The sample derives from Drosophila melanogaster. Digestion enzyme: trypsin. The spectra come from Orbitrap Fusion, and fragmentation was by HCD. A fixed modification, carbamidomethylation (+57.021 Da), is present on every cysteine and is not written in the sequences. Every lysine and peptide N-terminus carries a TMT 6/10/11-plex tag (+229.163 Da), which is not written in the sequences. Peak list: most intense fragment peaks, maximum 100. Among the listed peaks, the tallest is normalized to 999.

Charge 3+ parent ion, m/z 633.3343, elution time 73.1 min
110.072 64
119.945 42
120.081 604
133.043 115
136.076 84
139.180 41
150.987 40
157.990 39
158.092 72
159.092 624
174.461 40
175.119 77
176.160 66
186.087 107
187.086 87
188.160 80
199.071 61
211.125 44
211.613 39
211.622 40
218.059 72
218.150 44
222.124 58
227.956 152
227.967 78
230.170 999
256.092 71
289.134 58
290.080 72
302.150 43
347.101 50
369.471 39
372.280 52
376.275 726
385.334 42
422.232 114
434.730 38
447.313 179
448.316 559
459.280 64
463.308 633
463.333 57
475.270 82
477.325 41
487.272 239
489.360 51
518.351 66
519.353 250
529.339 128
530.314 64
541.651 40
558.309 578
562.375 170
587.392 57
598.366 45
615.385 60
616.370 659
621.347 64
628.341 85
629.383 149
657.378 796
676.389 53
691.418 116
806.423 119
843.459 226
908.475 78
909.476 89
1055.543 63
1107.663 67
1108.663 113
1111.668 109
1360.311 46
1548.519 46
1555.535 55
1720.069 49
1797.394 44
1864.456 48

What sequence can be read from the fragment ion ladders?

From precursor m/z 633.3343 and charge 3+, the neutral mass comes to 1896.981 Da.

Stepping through the y ions from the C-terminus, beginning from water plus a proton (19.018):
y1 376.275: +357.257 = K(+229.16)
y2 463.308: +87.033 = S
y3 562.375: +99.067 = V
y4 691.418: +129.043 = E
y6 908.475: +217.057 = a gap (could be C(+57.02) + G, in either order)
y7 1055.543: +147.068 = F
Last y ion to whole peptide (MH+): 842.45 = a gap, left open

For the b series, read from the N-terminus and start from a proton (1.007):
b? 487.272: +486.265 = a gap (could be A + W, or C(+57.02) + P, or E + Q, after taking off the terminal +229.16, in either order)
b? 558.309: +71.037 = A
b? 657.378: +99.069 = V
b? 843.459: +186.081 = W

Putting the steps together: <486.265>AVWF<217.057>EVSK. This is not a full sequence.

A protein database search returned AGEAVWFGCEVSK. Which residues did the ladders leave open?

(+229.16)-AGE accounts for the 486.265 gap (calc. 486.264).
GC(+57.02) accounts for the 217.057 gap (calc. 217.052).
The peptide's calculated mass is 1896.981 Da.

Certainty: secure
Peak labels: 376.275 [y1]; 463.308 [y2]; 562.375 [y3]; 691.418 [y4]; 908.475 [y6]; 1055.543 [y7]; 487.272 [b3]; 558.309 [b4]; 657.378 [b5]; 843.459 [b6]; 459.280 [a3]; 530.314 [a4]; 629.383 [a5]; 218.059 [int(GC)]; 290.080 [int(CE)]; 347.101 [int(GCE)]; 120.081 [F immonium]; 133.043 [C(cam) immonium]; 159.092 [W immonium]; 230.170 [whole tag]; 909.476 [y6 M+1]